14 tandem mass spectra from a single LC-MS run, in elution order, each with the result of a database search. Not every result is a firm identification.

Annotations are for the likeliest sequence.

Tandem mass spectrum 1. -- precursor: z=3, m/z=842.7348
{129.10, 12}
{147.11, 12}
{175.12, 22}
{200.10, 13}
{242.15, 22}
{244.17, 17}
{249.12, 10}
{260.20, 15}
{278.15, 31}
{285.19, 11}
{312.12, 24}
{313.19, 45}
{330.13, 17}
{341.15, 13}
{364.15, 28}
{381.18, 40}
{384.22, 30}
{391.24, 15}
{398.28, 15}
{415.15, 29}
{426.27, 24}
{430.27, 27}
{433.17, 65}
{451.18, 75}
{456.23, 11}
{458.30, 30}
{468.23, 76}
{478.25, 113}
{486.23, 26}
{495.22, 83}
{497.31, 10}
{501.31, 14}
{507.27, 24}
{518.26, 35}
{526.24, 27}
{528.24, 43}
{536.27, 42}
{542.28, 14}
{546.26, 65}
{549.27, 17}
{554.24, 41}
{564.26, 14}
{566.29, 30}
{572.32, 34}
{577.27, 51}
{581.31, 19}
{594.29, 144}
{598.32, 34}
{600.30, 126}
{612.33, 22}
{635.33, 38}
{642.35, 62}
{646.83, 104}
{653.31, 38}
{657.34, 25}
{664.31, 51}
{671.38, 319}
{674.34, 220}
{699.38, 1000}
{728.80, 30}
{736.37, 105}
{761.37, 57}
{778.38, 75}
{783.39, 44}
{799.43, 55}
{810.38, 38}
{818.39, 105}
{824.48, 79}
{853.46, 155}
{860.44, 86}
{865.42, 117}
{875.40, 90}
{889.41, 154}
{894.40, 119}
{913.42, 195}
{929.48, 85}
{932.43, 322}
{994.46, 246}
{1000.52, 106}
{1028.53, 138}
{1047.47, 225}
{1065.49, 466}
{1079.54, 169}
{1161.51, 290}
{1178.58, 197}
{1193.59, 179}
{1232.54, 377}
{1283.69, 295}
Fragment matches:
y1 147.11
y2 260.20
y5 577.27
y6 674.34
y7 761.37
y8 818.39
y9 875.40
y10 932.43
y11 1047.47
y12 1161.51
y13 1232.54
y19++ 913.42
b6 600.30
b7 699.38
b9 853.46
b11 1079.54
b12 1193.59
b13++ 646.83
y1-H2O 129.10
a6 572.32
a7 671.38
internal PEN 341.15
internal PGPE 381.18
internal PSDD 415.15
internal PGPEN 495.22
internal PGPENV 594.29
Leading candidate: RGGESIVPGPENVANDGGGSPSDDLK with an M+2 precursor, 0.99
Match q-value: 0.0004

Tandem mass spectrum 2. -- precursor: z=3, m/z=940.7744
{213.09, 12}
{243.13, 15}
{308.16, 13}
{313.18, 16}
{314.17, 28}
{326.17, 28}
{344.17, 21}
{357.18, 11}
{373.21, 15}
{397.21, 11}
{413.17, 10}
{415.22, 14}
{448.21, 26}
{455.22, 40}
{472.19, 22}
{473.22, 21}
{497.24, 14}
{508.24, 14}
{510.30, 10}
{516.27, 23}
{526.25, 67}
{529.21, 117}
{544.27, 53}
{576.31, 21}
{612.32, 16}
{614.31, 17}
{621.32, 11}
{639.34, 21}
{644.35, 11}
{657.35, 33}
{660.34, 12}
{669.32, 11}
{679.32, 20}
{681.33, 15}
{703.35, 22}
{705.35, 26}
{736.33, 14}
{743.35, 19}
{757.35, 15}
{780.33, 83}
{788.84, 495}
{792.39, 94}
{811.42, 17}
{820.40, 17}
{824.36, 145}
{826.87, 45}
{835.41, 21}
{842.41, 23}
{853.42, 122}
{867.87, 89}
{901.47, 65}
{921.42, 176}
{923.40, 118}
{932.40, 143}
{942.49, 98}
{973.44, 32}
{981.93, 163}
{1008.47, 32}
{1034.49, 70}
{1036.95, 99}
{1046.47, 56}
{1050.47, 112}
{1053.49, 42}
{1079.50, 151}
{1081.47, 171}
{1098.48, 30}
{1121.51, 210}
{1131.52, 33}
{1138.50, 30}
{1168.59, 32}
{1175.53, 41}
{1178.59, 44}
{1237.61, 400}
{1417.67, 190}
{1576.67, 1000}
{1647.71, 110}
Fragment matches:
y4 448.21
y5 576.31
y6 705.35
y7 792.39
y8 921.42
y9 1050.47
y10 1121.51
y14 1576.67
y14++ 788.84
y15 1647.71
y15++ 824.36
y16++ 867.87
y17++ 932.40
y18++ 981.93
y20++ 1081.47
b4 473.22
b5 544.27
b6 657.35
y6-H2O++ 344.17
y14-NH3++ 780.33
y17-H2O++ 923.40
y19-H2O++ 1036.95
b2-H2O 213.09
b3-H2O 326.17
b4-H2O 455.22
b5-H2O 526.25
b6-H2O 639.34
a5 516.27
internal LE 243.13
internal LEA 314.17
internal QVE 357.18
Leading candidate: ETLEAIAQVESAPNEDAEESEKSEGR with an M+2 precursor, 0.99
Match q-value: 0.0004
From protein: Putative aquarius (TGRH88_053420, A0A7J6JYH6)

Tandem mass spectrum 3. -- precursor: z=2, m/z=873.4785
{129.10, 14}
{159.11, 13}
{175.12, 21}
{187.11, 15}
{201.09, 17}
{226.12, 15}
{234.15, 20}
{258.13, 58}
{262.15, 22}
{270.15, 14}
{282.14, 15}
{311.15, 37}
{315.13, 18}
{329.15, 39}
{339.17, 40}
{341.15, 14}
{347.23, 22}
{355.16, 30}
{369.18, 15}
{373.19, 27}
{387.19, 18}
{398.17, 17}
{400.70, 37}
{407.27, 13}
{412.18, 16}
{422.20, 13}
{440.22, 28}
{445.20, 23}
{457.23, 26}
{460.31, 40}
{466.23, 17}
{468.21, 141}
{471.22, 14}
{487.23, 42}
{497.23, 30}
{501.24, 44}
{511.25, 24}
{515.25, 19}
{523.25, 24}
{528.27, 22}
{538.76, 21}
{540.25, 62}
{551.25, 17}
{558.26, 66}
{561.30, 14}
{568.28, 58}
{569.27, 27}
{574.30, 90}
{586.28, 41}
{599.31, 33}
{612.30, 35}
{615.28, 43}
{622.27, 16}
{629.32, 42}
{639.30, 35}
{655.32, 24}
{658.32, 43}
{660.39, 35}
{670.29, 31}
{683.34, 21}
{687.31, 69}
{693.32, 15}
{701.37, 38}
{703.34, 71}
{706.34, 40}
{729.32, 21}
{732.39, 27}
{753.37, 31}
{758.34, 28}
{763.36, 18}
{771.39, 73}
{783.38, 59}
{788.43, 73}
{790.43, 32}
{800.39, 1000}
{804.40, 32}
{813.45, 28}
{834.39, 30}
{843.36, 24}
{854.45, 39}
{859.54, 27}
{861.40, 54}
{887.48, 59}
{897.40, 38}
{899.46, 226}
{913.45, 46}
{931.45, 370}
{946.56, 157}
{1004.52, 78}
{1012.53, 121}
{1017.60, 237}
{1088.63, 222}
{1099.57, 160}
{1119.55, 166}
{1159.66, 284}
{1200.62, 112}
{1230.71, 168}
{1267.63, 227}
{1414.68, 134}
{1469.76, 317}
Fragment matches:
y2 234.15
y3 347.23
y4 460.31
y8 859.54
y9 946.56
y10 1017.60
y11 1088.63
y12 1159.66
y13 1230.71
b2 187.11
b4 387.19
b5 515.25
b6 586.28
y1-H2O 129.10
b4-H2O 369.18
b5-H2O 497.23
b6-H2O 568.28
b7-H2O 639.30
b14-H2O 1267.63
a2 159.11
internal AEQ 329.15
Leading candidate: SVAEQAAAASTNALILSK with an M+1 precursor, 0.99
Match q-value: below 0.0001
From protein: SRS19D (BN1205_042270, B9QQ20)

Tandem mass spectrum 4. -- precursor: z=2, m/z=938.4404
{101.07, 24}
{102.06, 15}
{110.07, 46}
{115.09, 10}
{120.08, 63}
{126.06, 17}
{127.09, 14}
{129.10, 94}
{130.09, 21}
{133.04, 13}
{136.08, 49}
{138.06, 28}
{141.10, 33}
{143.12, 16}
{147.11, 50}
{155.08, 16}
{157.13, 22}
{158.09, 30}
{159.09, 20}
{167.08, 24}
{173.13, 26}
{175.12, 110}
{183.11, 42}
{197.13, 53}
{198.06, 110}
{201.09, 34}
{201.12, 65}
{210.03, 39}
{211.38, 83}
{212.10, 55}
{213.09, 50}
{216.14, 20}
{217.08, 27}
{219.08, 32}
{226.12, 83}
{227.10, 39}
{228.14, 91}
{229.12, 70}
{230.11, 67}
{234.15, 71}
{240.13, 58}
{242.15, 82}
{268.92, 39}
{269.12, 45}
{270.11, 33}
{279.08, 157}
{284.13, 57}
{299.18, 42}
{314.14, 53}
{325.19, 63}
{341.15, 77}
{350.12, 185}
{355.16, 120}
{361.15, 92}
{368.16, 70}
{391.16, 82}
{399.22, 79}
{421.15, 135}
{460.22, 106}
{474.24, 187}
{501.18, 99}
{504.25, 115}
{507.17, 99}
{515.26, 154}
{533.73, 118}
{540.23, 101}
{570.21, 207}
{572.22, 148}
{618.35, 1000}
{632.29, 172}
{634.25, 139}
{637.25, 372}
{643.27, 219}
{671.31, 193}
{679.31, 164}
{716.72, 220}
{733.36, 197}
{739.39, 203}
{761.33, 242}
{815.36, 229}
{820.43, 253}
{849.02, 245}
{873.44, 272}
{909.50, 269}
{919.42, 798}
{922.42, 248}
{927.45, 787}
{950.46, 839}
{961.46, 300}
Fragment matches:
y1 147.11
y2 234.15
y6 618.35
y9 950.46
b2 279.08
b3 350.12
b4 421.15
y1-H2O 129.10
y1-NH3 130.09
y2-H2O 216.14
b6-CH4SO 632.29
internal FQDI 504.25
immonium Q 101.07
immonium F 120.08
Leading candidate: MM(ox)AAFQDIMSNPSSISK with an M+2 precursor, 0.30; M(ox)MAAFQDIMSNPSSISK with an M+2 precursor, 0.25
The peaks do not settle the modification site.

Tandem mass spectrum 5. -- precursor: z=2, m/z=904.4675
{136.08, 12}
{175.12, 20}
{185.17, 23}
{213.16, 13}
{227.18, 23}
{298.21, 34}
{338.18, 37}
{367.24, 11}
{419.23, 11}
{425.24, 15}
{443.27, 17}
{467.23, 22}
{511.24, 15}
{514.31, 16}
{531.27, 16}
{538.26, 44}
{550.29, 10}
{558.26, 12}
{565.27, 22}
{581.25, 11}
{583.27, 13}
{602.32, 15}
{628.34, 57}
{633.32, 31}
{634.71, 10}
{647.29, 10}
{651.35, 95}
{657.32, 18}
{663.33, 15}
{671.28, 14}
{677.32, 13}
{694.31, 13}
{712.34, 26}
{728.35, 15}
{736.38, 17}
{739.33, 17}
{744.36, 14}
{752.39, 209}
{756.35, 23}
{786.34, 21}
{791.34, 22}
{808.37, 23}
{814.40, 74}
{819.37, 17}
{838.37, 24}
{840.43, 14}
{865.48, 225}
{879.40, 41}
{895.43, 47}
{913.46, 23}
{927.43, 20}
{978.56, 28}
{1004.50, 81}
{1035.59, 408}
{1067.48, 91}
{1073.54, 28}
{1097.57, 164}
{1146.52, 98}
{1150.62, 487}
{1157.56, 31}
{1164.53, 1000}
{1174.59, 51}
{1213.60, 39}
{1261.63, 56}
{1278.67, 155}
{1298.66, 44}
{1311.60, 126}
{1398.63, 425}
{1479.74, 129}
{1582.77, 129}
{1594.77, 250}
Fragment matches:
y1 175.12
y2 338.18
y3 467.23
y4 538.26
y5 651.35
y6 752.39
y7 865.48
y8 978.56
y9 1035.59
y10 1150.62
y11 1278.67
y13 1479.74
y14 1594.77
b2 213.16
b6 657.32
y11-NH3 1261.63
b5-H2O 511.24
a2 185.17
internal LL 227.18
immonium Y 136.08
Leading candidate: LVDSNQDGLLTLAEYR with an M+1 precursor, 0.99
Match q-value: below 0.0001
From protein: EF hand domain-containing protein (BN1205_078590, B6KAQ0)

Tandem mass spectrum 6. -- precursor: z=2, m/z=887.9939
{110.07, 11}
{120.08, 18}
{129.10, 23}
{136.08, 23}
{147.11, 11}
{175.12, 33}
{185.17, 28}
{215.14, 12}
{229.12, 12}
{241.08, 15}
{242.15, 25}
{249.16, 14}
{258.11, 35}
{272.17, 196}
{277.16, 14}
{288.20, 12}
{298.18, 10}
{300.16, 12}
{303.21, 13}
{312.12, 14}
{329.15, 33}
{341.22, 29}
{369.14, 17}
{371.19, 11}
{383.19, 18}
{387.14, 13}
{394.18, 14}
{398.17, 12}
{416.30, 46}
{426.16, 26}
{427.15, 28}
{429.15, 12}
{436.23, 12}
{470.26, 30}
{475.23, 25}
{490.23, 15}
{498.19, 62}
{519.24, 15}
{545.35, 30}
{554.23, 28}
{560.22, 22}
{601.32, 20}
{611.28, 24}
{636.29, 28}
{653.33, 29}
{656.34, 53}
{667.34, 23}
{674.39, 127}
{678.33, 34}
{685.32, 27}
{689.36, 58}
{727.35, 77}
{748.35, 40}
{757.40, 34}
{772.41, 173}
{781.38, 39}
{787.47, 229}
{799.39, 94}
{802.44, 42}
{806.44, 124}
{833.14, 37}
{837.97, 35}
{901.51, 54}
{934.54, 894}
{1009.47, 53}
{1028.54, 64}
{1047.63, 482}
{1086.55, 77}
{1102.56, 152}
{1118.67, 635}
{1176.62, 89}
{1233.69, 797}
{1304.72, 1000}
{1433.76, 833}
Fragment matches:
y1 147.11
y2 303.21
y3 416.30
y4 545.35
y5 674.39
y6 787.47
y7 934.54
y8 1047.63
y9 1118.67
y10 1233.69
y11 1304.72
y12 1433.76
y14++ 837.97
b3 341.22
b4 470.26
b6 656.34
b7 727.35
y1-H2O 129.10
y13-H2O++ 772.41
a2 185.17
internal LQ 242.15
internal QE 258.11
internal DAI 300.16
immonium F 120.08
Leading candidate: VLQEADAIFIEEIRK with an M+1 precursor, 0.99
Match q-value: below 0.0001

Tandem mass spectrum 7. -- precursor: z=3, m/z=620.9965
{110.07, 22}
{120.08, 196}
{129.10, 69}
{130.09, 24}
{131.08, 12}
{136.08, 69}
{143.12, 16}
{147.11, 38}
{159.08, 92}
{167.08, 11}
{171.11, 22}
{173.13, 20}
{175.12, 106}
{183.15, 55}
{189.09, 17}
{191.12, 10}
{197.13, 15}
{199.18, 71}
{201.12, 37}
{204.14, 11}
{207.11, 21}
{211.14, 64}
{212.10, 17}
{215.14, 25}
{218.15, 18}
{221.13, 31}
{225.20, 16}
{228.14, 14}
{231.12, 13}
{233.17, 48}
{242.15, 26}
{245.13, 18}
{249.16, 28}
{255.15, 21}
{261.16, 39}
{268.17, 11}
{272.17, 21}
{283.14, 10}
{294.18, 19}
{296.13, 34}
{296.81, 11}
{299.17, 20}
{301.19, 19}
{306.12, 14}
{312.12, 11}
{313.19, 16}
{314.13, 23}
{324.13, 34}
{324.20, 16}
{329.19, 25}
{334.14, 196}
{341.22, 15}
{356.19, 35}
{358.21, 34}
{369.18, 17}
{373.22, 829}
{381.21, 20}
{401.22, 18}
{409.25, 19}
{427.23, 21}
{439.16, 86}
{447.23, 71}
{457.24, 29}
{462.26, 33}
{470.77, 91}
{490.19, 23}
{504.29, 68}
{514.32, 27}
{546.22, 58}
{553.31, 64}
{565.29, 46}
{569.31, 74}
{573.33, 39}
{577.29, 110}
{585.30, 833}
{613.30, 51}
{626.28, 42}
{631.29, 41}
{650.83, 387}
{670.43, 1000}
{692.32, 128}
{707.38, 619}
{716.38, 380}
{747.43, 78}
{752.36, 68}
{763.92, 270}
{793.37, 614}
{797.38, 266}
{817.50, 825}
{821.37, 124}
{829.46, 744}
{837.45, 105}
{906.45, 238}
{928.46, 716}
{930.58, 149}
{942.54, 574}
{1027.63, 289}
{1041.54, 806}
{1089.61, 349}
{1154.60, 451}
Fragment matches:
y1 175.12
y3 373.22
y5 585.30
y7 797.38
y10++ 569.31
y11++ 650.83
y12++ 707.38
y13++ 763.92
b3 334.14
b4 447.23
y3-NH3 356.19
internal DPT-H2O 296.13
internal DPT 314.13
internal YALR 504.29
immonium F 120.08
immonium Y 136.08
Leading candidate: DAFLLYALRPDPDPTR with an M+1 precursor, 0.99
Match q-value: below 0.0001
From protein: RNA pseudouridine synthase domain containing protein (BN1205_108140, B9QMH6)

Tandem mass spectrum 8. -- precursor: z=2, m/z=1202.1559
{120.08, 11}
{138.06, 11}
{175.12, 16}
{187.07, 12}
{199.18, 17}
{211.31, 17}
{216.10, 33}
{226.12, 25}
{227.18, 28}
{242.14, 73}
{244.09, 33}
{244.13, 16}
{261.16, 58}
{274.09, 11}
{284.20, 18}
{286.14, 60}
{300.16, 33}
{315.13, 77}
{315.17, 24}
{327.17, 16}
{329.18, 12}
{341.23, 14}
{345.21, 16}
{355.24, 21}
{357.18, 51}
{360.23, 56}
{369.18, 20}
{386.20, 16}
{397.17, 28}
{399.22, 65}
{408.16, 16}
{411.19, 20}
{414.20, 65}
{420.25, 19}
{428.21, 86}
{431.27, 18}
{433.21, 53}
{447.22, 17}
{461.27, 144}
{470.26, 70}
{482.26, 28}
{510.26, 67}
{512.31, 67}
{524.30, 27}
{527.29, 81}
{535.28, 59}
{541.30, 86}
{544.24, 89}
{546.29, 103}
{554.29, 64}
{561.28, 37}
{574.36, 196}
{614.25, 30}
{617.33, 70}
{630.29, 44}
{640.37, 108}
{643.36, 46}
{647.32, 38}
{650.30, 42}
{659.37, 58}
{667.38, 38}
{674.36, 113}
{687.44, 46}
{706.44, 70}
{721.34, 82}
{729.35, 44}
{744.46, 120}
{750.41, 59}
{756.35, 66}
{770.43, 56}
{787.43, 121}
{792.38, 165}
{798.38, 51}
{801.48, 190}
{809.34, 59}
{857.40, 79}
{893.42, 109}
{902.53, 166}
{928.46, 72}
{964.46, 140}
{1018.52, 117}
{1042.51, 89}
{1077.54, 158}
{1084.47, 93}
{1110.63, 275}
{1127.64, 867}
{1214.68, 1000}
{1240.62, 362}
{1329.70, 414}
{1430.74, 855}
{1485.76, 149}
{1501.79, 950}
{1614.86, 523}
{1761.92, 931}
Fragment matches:
y2 261.16
y3 360.23
y4 461.27
y5 574.36
y6 687.44
y7 744.46
y8 801.48
y9 902.53
y11 1127.64
y12 1214.68
y13 1329.70
y14 1430.74
y15 1501.79
y16 1614.86
y17 1761.92
b2 227.18
b3 355.24
b4 470.26
b5 541.30
b6 640.37
b7 787.43
y2-NH3 244.13
y11-NH3 1110.63
a2 199.18
internal DA 187.07
internal TGG 216.10
internal PQ 226.12
internal QD 244.09
internal GIL 284.20
internal DAV 286.14
internal QDA 315.13
internal TVN 315.17
internal PQT 327.17
internal TGGI 329.18
internal LQD 357.18
internal QDAV 414.20
internal LQDA 428.21
internal AVFL 431.27
internal DAVF 433.21
internal PQTGGI 554.29
immonium F 120.08
Leading candidate: ILQDAVFLATDSPQTGGILTVNK with an M+2 precursor, 0.99
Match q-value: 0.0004
From protein: Clathrin heavy chain (BN1205_084360, B9PTE8)

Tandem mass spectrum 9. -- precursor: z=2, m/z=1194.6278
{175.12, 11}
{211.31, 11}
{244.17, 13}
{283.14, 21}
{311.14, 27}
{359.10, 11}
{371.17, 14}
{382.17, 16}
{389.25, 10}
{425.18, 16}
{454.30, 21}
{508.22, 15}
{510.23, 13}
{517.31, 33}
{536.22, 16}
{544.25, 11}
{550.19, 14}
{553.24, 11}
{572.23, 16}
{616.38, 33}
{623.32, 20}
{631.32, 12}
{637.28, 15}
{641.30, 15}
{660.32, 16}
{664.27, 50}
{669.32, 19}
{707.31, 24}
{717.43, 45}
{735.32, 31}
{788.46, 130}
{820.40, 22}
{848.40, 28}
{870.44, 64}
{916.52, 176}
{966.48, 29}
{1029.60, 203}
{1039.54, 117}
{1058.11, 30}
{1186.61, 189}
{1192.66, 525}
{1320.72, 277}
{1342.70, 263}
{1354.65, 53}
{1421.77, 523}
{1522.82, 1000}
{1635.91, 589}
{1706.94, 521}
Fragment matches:
y1 175.12
y3 389.25
y4 517.31
y5 616.38
y6 717.43
y7 788.46
y8 916.52
y9 1029.60
y10 1192.66
y11 1320.72
y12 1421.77
y13 1522.82
y14 1635.91
y15 1706.94
b2 311.14
b3 382.17
b5 553.24
b9 966.48
b5-NH3 536.22
b6-NH3 664.27
b7-NH3 735.32
b8-NH3 848.40
a2 283.14
internal AGNQ 371.17
Leading candidate: YFAGNQALTTQYLQATVQTLR with an M+1 precursor, 0.99
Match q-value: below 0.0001
From protein: RING-type E3 ubiquitin transferase (BN1205_079755, V5BD48)

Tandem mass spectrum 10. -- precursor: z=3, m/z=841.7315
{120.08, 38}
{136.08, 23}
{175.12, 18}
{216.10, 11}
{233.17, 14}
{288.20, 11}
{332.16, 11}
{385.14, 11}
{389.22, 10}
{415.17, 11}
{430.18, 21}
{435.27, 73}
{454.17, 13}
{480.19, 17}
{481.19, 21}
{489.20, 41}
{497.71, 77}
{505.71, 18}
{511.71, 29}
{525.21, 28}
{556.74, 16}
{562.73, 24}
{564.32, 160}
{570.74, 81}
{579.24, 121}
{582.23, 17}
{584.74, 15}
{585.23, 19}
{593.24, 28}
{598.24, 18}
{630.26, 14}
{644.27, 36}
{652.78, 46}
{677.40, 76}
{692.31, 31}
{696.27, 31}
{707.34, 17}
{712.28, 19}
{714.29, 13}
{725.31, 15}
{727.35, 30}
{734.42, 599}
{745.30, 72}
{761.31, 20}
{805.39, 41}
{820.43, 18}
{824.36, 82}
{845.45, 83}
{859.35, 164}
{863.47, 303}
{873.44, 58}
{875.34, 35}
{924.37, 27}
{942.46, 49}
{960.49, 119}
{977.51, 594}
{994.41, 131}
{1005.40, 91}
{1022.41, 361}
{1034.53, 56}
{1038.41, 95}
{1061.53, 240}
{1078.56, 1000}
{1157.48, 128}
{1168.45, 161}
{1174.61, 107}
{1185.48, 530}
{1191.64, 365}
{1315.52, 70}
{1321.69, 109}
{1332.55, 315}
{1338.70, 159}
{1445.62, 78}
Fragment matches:
y1 175.12
y2 288.20
y3 435.27
y4 564.32
y5 677.40
y6 734.42
y7 863.47
y8 977.51
y9 1078.56
y10 1191.64
y11 1338.70
b3 480.19
b5 745.30
b6 859.35
b6++ 430.18
b7 1022.41
b7++ 511.71
b8 1185.48
b8++ 593.24
b9 1332.55
b10 1445.62
y7-H2O 845.45
y8-NH3 960.49
y9-NH3 1061.53
y10-NH3 1174.61
y11-NH3 1321.69
b7-NH3 1005.40
b8-NH3 1168.45
b8-NH3++ 584.74
b9-NH3 1315.52
a7 994.41
a8 1157.48
internal TN 216.10
internal HNY 415.17
internal NW(diox)QH 598.24
immonium F 120.08
immonium Y 136.08
b8-NH3++ iso1 585.23
Leading candidate: FNW(diox)QHNYYFLTNEGIEFLR, 0.85
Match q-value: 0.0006
From protein: Ribosomal protein RPS10 (BN1205_055450, B9PX63)

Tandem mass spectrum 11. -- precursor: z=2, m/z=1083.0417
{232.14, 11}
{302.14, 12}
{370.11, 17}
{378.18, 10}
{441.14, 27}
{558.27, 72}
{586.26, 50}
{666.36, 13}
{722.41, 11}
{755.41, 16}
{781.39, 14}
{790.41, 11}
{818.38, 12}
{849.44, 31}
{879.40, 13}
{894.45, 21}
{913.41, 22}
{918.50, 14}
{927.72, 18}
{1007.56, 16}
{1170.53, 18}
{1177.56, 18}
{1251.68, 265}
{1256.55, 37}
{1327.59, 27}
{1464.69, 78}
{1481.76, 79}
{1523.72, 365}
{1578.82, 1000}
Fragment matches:
y2 232.14
y7 781.39
y9 1007.56
y11 1251.68
y13 1481.76
y14 1578.82
b3 302.14
b5 586.26
b8 913.41
y15-H2O++ 849.44
a5 558.27
Leading candidate: SVDFHPTEPFLLSALYDGR with an M+1 precursor, 0.90
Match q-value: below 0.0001
From protein: Beta'-coat protein (BN1205_062230, V5B518)

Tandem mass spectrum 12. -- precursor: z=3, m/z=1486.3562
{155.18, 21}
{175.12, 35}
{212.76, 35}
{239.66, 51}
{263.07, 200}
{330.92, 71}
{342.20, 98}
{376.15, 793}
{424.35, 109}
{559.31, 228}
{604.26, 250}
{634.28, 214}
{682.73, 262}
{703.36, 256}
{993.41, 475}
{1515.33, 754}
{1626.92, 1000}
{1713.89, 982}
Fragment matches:
y1 175.12
y5 559.31
y8 993.41
b2 263.07
b3 376.15
b5 604.26
Leading candidate: M(ox)DLIDLEDDTIDAQVLNSMAVTQEHFTSALQC(cam)C(cam)NPSSLR with an M+3 precursor, 0.55

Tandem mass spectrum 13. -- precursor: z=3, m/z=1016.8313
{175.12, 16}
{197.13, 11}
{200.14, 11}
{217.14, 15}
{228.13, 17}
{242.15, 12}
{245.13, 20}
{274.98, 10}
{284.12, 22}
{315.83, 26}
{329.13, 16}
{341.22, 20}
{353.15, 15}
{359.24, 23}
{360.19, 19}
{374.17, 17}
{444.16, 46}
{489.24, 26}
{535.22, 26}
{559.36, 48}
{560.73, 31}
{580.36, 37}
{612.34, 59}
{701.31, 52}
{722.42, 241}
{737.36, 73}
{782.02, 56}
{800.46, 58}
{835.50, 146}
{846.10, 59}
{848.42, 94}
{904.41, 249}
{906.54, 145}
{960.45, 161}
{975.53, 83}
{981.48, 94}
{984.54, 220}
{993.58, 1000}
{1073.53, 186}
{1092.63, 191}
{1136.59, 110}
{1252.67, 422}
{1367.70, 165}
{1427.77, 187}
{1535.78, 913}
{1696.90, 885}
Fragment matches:
y1 175.12
y3 359.24
y5 559.36
y6 722.42
y7 835.50
y8 906.54
y9 993.58
y10 1092.63
y11 1252.67
y12 1367.70
y14 1535.78
y15++ 848.42
b2 245.13
b3 374.17
b8 981.48
a2 217.14
internal PV 197.13
internal IQ 242.15
internal PAD 284.12
internal C(cam)PA 329.13
internal PVY 360.19
internal C(cam)PAD 444.16
internal EPVY 489.24
internal PVYFTE 737.36
Leading candidate: LMEPVYFTEIQC(cam)PADC(cam)VSAIYTVLAR with an M+2 precursor, 0.90; LMEPVYFTEIQ(deam)C(cam)PADC(cam)VSAIYTVLAR with an M+1 precursor, 0.05
A deamidated peptide is hard to tell from a heavier isotope of the unmodified one.
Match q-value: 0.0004

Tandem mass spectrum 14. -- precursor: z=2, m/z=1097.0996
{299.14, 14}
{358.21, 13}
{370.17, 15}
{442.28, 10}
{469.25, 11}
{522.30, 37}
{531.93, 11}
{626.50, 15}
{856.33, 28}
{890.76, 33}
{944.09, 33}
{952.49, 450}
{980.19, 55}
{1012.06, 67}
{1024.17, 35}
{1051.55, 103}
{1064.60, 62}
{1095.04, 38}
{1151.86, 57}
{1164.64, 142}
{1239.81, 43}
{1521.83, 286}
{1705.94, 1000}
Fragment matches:
y4 522.30
y8 952.49
y9 1051.55
y10 1164.64
y13 1521.83
y15 1705.94
b6-H2O 469.25
internal PFL 358.21
Leading candidate: SAVSAAPSPFLLVPAFDSFLR with an M+1 precursor, 0.90
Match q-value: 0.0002

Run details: Organisms in this study: Homo sapiens and Toxoplasma gondii RH. Conditions of this sample: strain: RH AP2XII-1 mAID / AP2XI-2 mAID; material: infected human foreskin fibroblast cells; genotype: AP2XII-1 and AP2XI-2 conditional double knockdown (auxin-inducible degron); treatment: indole-3-acetic acid (AP2 depletion); time: 48 h; medium: DMEM with 10% fetal bovine serum. Proteolytic enzyme: trypsin. Spectrometer: Q Exactive HF.